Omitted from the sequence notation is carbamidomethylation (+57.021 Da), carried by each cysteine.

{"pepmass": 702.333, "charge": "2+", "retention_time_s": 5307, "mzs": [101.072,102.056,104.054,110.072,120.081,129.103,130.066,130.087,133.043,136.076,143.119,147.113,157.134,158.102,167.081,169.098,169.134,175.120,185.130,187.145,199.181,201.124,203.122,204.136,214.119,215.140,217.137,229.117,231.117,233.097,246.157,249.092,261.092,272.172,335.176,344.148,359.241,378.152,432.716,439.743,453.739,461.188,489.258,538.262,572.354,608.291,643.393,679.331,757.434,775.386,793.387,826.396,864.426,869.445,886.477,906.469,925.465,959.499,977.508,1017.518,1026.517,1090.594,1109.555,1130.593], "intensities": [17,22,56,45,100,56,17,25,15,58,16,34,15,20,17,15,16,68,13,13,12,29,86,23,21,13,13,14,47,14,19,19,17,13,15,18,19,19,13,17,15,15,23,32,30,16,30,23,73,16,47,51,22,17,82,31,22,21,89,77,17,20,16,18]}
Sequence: MVM(+15.99)TVFACLMGK (confidence 99%)
Molecular formula: C60H102N14O16S4
Intensity explained: 34%
Bond coverage: 9 of 11
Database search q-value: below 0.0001
Marked peaks:
  104.054 imm(M)
  120.081 imm(F)
  129.103 y1-H2O
  130.087 y1-NH3
  133.043 imm(C(cam))
  147.113 y1
  203.122 a2
  204.136 y2
  231.117 b2
  335.176 y3
  378.152 b3
  461.188 b4-H2O
  608.291 y5
  679.331 y6
  826.396 y7
  925.465 y8
  1026.517 y9
  1109.555 y10-CH4SO

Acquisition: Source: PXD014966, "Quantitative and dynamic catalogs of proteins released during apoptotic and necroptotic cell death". This sample is of Homo sapiens origin. The study maps proteins released by human myeloid cells undergoing TNF-induced apoptosis or necroptosis using label-free proteomics in time-course experiments. These runs are total proteomes of cells treated with vehicle, a caspase inhibitor, or TNF plus a SMAC mimetic for 1 to 7 hours. The sample: time: 3 h; method: label-free. The proteins were cleaved with trypsin. Fragmented using HCD.